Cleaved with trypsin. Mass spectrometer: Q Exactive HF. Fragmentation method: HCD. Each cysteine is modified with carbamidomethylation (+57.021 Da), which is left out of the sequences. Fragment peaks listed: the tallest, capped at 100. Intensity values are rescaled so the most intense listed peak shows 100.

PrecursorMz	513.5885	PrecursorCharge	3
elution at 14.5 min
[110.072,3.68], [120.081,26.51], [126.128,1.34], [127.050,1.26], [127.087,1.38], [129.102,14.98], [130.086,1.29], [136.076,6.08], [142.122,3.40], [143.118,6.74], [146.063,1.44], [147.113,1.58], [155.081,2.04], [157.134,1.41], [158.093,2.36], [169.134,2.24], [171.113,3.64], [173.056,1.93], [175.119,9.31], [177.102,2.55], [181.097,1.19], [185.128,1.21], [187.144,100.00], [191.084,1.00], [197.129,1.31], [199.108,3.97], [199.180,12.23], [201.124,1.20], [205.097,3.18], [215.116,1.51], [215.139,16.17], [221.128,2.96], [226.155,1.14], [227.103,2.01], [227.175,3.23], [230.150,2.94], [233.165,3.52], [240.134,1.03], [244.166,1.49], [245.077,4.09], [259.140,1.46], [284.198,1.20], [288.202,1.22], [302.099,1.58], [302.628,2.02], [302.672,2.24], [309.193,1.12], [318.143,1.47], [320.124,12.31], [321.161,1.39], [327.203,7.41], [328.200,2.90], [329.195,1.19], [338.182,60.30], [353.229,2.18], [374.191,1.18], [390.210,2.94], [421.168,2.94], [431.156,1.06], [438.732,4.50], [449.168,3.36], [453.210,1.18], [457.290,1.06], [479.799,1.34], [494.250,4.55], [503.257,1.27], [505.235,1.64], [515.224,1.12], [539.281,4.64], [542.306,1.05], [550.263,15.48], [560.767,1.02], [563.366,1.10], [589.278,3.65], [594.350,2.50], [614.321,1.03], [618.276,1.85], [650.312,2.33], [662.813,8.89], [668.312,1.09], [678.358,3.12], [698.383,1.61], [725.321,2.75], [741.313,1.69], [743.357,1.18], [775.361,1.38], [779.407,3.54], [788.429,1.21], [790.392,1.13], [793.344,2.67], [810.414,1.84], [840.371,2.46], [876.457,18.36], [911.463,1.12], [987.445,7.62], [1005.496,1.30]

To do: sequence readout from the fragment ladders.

The neutral mass is 1537.744 Da for the 3+ precursor at m/z 513.5885.

We read the y series from the C-terminus, starting from water plus a proton (19.018):
y1 175.119: +156.101 = R
y2 338.182: +163.063 = Y
y3 453.210: +115.028 = D
y4 550.263: +97.053 = P
y5 678.358: +128.095 = K
y6 779.407: +101.049 = T
y7 876.457: +97.050 = P
y8 1005.496: +129.039 = E
Difference between MH+ and the last y ion: 533.25 = an unassigned stretch

Together the steps give [533.25 Da]EPTKPDYR, with each open stretch written as its mass.

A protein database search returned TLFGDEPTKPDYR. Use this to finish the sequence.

TLFGD accounts for the 533.25 gap (calc. 533.249).
Calculated mass 1537.741 Da; observed 1537.744 Da.

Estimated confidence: high
Ion assignments:
immonium F: 120.081
immonium Y: 136.076
y1-NH3: 158.093
internal PT-CO: 171.113
internal GD: 173.056
y1: 175.119
internal FG-CO: 177.102
internal PT-H2O: 181.097
a2: 187.144
b2-H2O: 197.129
internal PT: 199.108
internal FG: 205.097
b2: 215.139
internal KP: 226.155
internal EP: 227.103
internal TK: 230.150
internal DE: 245.077
internal GDE: 302.099
internal PTK-H2O: 309.193
internal FGD: 320.124
internal PTK: 327.203
y2: 338.182
y6++: 390.210
y7++: 438.732
internal FGDE: 449.168
y3: 453.210
y8-H2O++: 494.250
y8++: 503.257
internal PTKPD: 539.281
y4: 550.263
y9++: 560.767
y10++: 589.278
y11++: 662.813
y5: 678.358
y6: 779.407
y7: 876.457
y8: 1005.496